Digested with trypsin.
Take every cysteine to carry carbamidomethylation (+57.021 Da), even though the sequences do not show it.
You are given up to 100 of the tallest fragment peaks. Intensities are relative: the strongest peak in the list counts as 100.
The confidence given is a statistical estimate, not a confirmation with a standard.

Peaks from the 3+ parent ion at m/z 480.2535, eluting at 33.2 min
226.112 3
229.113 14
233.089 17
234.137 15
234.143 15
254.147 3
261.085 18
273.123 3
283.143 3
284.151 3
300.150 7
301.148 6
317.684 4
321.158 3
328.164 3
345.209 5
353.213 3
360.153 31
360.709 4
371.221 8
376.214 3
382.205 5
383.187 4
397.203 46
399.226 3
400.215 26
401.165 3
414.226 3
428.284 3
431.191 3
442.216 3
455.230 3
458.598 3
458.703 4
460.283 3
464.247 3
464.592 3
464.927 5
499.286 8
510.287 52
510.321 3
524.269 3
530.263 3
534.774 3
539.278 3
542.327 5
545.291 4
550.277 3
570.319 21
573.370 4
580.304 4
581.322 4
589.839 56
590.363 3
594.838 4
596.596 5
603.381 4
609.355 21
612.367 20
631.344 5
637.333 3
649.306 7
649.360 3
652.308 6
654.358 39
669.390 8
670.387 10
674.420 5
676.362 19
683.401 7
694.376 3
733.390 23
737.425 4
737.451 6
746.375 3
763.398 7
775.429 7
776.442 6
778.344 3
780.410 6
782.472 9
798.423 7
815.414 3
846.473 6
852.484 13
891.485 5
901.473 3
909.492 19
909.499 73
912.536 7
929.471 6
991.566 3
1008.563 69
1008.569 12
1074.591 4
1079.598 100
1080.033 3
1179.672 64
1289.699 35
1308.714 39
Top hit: MEVAVGDKVIYSK
Reliability: almost certain
Elemental formula: C64H107N15O20S
Monoisotopic mass: 1437.7538 Da
Precursor error: -10.5 ppm
Share of listed intensity explained: 50%
Cleavages seen: 11 of 12
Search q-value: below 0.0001
Peaks accounted for:
234.143 → y2
397.203 → y3
510.287 → y4
609.355 → y5
737.451 → y6
852.484 → y7
909.499 → y8
1008.569 → y9
1079.598 → y10
589.839 → y11++
654.358 → y12++
261.085 → b2
360.153 → b3
431.191 → b4
530.263 → b5
929.471 → b9
360.709 → y6-NH3++
891.485 → y8-H2O
581.322 → y11-NH3++
1289.699 → y12-H2O
901.473 → a9
300.150 → internal EVA
301.148 → internal GDK
400.215 → internal VGDK
Probable second peptide in the scan: LIGVTMPTK [z=2] - y3 345.209, y6 676.362, y7 733.390, y8 846.473